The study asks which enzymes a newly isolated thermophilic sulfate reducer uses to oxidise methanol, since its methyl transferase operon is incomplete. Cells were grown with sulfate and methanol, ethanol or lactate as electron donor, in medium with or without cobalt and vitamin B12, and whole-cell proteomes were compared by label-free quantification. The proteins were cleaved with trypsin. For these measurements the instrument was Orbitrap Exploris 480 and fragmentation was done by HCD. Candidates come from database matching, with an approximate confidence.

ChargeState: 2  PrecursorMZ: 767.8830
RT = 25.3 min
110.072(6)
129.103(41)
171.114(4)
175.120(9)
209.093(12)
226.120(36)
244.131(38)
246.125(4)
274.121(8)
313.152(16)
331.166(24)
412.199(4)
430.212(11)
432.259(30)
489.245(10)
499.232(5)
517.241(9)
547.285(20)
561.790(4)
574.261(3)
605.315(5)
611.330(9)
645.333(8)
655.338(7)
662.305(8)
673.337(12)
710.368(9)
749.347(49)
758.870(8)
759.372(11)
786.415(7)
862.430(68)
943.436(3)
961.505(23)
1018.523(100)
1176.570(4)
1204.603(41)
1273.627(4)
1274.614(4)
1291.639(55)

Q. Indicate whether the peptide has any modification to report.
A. Modifications to report: none.

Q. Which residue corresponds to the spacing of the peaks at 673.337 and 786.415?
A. Gap of 113.078 observed, consistent with residue mass 113.084 for leucine or isoleucine (L/I).

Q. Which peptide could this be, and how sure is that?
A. DKSWGVISDDGSIR
Match probability: 0.99

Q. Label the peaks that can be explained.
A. 175.120 = y1, 226.120 = b2-H2O, 244.131 = b2, 246.125 = SW-CO internal, 274.121 = SW internal, 313.152 = b3-H2O, 331.166 = b3, 430.212 = SWGV internal, 432.259 = y4, 489.245 = a4, 499.232 = b4-H2O, 517.241 = b4, 547.285 = y5, 574.261 = b5, 662.305 = y6, 673.337 = b6, 710.368 = y13²⁺, 749.347 = y7, 758.870 = precursor-H2O²⁺, 759.372 = precursor-NH3²⁺, 786.415 = b7, 862.430 = y8, 961.505 = y9, 1018.523 = y10, 1204.603 = y11, 1273.627 = y12-H2O, 1274.614 = y12-NH3, 1291.639 = y12

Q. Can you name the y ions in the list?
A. y1, y4, y5, y6, y7, y8, y9, y10, y11, y12 and y13.